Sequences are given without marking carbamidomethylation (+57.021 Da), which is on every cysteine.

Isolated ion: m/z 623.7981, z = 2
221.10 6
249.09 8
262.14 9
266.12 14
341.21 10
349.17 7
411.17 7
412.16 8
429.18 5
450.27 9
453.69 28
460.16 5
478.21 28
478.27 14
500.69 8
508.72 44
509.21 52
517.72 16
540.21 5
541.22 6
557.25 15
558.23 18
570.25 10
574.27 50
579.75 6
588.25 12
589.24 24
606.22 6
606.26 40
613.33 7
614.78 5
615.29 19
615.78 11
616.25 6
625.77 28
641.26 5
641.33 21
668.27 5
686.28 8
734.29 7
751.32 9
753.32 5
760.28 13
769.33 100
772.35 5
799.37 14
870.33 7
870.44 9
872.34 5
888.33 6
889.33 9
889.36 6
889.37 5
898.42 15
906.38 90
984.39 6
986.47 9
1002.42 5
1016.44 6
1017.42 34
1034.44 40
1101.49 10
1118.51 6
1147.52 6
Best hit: VLQHYQESDK (very strong)
Chemical formula: C54H83N15O19
Share of listed intensity explained: 71%
Backbone bonds with an ion: 8 of 9
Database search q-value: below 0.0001
Neutral mass: 1245.582 Da
Stretches of unproven order: D9-K10
What each peak is:
221.10 6 unknown
249.09 8 unknown
262.14 9 y2
266.12 14 int. QH
341.21 10 b3
349.17 7 y3
411.17 7 unknown
412.16 8 unknown
429.18 5 unknown
450.27 9 a4
453.69 28 y7^2+
460.16 5 int. QESD
478.21 28 y4
478.27 14 b4
500.69 8 unknown
508.72 44 y8-H2O^2+
509.21 52 y8-NH3^2+
517.72 16 y8^2+
540.21 5 unknown
541.22 6 unknown
557.25 15 unknown
558.23 18 unknown
570.25 10 unknown
574.27 50 y9^2+
579.75 6 unknown
588.25 12 y5-H2O
589.24 24 y5-NH3
606.22 6 unknown
606.26 40 y5
613.33 7 a5
614.78 5 unknown
615.29 19 prec-NH3^2+
615.78 11 unknown
616.25 6 unknown
625.77 28 unknown
641.26 5 unknown
641.33 21 b5
668.27 5 unknown
686.28 8 unknown
734.29 7 unknown
751.32 9 y6-H2O
753.32 5 unknown
760.28 13 unknown
769.33 100 y6
772.35 5 unknown
799.37 14 unknown
870.33 7 unknown
870.44 9 a7
872.34 5 unknown
888.33 6 unknown
889.33 9 unknown
889.36 6 y7-NH3
889.37 5 unknown
898.42 15 b7
906.38 90 y7
984.39 6 unknown
986.47 9 unknown
1002.42 5 unknown
1016.44 6 unknown
1017.42 34 y8-NH3
1034.44 40 y8
1101.49 10 unknown
1118.51 6 unknown
1147.52 6 y9

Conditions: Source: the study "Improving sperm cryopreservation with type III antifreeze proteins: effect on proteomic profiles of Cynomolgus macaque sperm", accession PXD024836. The sample: organism: Macaca fascicularis; material: sperm. The proteins were cleaved with trypsin. The spectra were recorded on timsTOF Pro.